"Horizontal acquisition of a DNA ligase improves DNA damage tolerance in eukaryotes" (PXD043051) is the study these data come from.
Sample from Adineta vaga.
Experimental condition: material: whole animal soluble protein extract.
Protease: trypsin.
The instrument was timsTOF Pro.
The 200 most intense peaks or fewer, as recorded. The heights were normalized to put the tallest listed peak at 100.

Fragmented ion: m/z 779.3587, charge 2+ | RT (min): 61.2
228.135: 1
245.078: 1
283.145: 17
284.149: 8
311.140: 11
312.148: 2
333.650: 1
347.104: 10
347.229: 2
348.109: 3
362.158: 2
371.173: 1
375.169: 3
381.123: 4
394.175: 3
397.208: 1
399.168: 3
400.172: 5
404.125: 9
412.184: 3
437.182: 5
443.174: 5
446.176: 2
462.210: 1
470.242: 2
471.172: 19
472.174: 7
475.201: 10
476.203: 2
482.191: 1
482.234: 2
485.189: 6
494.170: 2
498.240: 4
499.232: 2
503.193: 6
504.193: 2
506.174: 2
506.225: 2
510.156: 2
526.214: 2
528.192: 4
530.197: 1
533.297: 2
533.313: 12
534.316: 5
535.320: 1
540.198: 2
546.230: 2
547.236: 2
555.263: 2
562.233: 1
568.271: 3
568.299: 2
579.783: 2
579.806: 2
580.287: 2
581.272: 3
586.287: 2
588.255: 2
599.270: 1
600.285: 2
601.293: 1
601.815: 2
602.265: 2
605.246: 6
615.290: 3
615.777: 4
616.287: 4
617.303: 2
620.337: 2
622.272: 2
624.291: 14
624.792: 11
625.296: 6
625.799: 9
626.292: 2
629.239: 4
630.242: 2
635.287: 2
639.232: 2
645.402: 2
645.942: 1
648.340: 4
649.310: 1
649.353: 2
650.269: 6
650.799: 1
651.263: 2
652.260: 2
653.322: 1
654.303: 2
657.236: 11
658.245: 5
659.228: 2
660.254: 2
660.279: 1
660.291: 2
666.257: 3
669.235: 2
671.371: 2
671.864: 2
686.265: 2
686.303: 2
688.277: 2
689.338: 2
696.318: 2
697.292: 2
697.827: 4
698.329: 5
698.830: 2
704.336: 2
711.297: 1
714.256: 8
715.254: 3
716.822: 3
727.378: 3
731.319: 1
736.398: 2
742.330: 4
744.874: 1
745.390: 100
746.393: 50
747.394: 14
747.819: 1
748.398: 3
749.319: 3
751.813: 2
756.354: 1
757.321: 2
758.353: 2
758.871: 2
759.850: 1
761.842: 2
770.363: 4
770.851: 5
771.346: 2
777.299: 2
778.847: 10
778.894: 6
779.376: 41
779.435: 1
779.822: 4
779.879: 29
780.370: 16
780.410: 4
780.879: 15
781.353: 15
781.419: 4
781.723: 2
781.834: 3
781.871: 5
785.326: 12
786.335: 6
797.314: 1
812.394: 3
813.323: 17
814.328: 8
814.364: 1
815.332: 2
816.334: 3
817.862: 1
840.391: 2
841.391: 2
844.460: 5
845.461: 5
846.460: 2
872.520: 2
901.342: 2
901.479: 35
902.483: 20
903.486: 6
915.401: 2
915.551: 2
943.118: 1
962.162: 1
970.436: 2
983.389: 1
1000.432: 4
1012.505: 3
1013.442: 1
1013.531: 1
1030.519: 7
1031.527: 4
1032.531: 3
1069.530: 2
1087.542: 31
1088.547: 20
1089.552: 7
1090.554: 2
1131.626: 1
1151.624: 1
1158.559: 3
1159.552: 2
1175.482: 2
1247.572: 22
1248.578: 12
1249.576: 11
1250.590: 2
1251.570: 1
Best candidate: YFC[+57.0215]GEGVPDW[+15.9949]IAK (50%); other (50%)
Fragment ions:
283.145 → a2
311.140 → b2
347.104 → int C[+57.0215]GE
348.109 → int C[+57.0215]GE+i
404.125 → int C[+57.0215]GEG
443.174 → a3
471.172 → b3
472.174 → b3+i
494.170 → int FC[+57.0215]GE
528.192 → b4
533.313 → y4
534.316 → y4+i
535.320 → y4+2i
615.290 → y11-H2O²⁺
615.777 → y11-NH3²⁺
624.291 → y11²⁺
624.792 → y11²⁺+i
625.296 → y11²⁺+2i
629.239 → a5
630.242 → a5+i
639.232 → b5-H2O
648.340 → y5
657.236 → b5
658.245 → b5+i
686.265 → a6
697.827 → y12²⁺
698.329 → y12²⁺+i
698.830 → y12²⁺+2i
714.256 → b6
715.254 → b6+i
727.378 → y6-H2O
745.390 → y6
746.393 → y6+i
747.394 → y6+2i
748.398 → y6+3i
770.851 → prec-NH3²⁺
771.346 → prec-NH3²⁺+i
785.326 → a7
786.335 → a7+i
813.323 → b7
814.328 → b7+i
815.332 → b7+2i
844.460 → y7
901.479 → y8
902.483 → y8+i
903.486 → y8+2i
1012.505 → y9-H2O
1030.519 → y9
1031.527 → y9+i
1032.531 → y9+2i
1069.530 → y10-H2O
1087.542 → y10
1088.547 → y10+i
1089.552 → y10+2i
1090.554 → y10+3i
1247.572 → y11
1248.578 → y11+i
1249.576 → y11+2i